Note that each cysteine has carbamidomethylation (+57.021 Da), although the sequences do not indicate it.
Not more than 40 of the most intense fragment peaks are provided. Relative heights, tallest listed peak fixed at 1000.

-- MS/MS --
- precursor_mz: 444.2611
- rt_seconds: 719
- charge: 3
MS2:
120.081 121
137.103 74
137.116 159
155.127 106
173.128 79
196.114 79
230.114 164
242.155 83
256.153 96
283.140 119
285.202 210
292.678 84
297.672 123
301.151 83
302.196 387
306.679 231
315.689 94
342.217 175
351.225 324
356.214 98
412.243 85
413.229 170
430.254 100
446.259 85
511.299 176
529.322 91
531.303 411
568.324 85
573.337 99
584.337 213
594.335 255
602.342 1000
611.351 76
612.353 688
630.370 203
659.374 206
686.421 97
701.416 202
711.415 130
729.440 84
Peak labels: imm(F) at 120.081; y1-H2O at 137.116; y1 at 155.127; int(TQ) at 230.114; int(ATQ-H2O) at 283.140; int(ATQ) at 301.151; y2 at 302.196; b5++ at 315.689; b6-H2O++ at 356.214; y3-H2O at 412.243; y3-NH3 at 413.229; y3 at 430.254; b4 at 529.322; y4 at 531.303; y5 at 602.342; b5 at 630.370; b6 at 729.440
Sequences that fit:
#1 K[Label:13C(6)15N(2)]R[Label:13C(6)15N(4)]PETVATQFK[Label:13C(6)15N(2)], 0.99
Mods: a heavy SILAC label on K1, a heavy SILAC label on R2 and a heavy SILAC label on K11; Chemical formula: C40[13C]18H97N9[15N]8O17; Calculated mass: 1329.7615 Da; Precursor mass error: -0.0 ppm; Intensity explained: 47%; Backbone bonds with an ion: 7 of 10; Protein match: Unconventional myosin-Ic (MYO1C, O00159); Location: 595-605; Organism: Homo sapiens; Measured neutral mass: 1329.761 Da; Stretches of unproven order: K1-E4

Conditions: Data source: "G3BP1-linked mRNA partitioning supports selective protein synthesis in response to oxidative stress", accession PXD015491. Taxonomy: Homo sapiens. Recorded for this sample: strain: PC-3; material: cells; extract: streptavidin pull-down of APEX-biotinylated proteins; silac mix: light empty-vector APEX control and heavy APEX-G3BP1. The protein sample was treated with trypsin for digestion. Run on Orbitrap Fusion Lumos, fragmented with HCD.